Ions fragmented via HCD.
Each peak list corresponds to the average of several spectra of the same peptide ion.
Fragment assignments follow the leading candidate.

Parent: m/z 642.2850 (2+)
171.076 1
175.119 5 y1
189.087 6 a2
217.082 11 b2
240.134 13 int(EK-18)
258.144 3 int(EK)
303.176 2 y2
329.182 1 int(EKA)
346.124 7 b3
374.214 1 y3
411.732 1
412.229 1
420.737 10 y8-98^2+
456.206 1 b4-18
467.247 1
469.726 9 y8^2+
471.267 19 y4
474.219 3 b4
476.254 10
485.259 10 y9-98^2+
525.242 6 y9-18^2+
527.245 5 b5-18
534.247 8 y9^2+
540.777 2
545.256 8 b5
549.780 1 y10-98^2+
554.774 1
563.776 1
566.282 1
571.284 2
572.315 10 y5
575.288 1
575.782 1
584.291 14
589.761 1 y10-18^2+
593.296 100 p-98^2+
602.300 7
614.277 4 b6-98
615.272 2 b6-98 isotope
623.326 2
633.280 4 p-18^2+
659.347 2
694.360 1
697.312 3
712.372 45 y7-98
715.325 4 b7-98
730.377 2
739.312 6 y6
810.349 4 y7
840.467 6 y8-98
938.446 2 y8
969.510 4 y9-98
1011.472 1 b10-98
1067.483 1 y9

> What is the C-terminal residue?
Arginine, i.e. R.

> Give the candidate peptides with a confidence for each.
#1 SEEKAS(ph)TPAQR (0.95)
#2 SEEKAST(ph)PAQR (0.05)

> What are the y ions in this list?
y1, y2, y3, y4, y5, y6, y7, y8 and y9.

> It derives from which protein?
Dihydrolipoyllysine-residue succinyltransferase component of 2-oxoglutarate dehydrogenase complex (sucB, P0AFG6), residues 91 to 101.